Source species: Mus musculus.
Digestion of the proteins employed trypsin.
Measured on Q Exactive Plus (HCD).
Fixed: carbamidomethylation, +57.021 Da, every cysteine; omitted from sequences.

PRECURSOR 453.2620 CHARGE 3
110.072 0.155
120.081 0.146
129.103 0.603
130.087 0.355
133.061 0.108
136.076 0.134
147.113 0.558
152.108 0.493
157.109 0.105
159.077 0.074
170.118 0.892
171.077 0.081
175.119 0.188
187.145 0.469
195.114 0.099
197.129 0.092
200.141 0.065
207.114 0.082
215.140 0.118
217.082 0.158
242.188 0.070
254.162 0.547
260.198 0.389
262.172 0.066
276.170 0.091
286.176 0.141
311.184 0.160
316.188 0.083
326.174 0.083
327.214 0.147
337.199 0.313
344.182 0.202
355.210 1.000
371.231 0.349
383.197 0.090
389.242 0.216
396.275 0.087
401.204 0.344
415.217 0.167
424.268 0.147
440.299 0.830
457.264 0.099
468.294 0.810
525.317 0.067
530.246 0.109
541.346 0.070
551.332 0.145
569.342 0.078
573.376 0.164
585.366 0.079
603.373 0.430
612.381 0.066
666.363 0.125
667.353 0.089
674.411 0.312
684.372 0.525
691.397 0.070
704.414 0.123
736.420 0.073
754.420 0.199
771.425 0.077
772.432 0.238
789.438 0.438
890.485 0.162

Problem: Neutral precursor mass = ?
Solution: 1356.764 Da = 3 × (m/z − 1.00728).

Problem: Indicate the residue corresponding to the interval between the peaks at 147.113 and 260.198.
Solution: Spacing 113.085 -> leucine or isoleucine (L/I), residue mass 113.084.

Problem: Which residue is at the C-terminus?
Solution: The residue is lysine (K).

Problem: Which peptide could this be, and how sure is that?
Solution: RPTLTDAK(hib)ELK (highly likely)

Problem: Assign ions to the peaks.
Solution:
- 129.103: y1-H2O
- 130.087: y1-NH3
- 147.113: y1
- 187.145: internal TL-CO
- 197.129: internal TL-H2O
- 215.140: internal TL
- 217.082: internal TD
- 242.188: y2-H2O
- 254.162: b2
- 260.198: y2
- 276.170: b5-H2O++
- 286.176: internal AK(hib)
- 316.188: internal TLT
- 326.174: internal K(hib)E-H2O
- 327.214: a3
- 337.199: b3-H2O
- 344.182: internal K(hib)E
- 355.210: b3
- 371.231: y3-H2O
- 389.242: y3
- 401.204: internal DAK(hib)
- 415.217: internal AK(hib)E
- 440.299: a4
- 457.264: internal K(hib)EL
- 468.294: b4
- 530.246: internal DAK(hib)E
- 541.346: a5
- 551.332: b5-H2O
- 569.342: b5
- 585.366: y4-H2O
- 603.373: y4
- 666.363: b6-H2O
- 674.411: y5
- 684.372: b6
- 771.425: y6-H2O
- 789.438: y6
- 890.485: y7

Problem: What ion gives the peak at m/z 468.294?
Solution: What appears at m/z 468.294 is b4, namely the first 4 residues (RPTL), charge 1+.

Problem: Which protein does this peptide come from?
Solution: Diacylglycerol kinase beta (Dgkb, Q6NS52), residues 692 to 702.

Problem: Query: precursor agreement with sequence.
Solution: From the calculated m/z, 453.2610, an error of +2.1 ppm follows.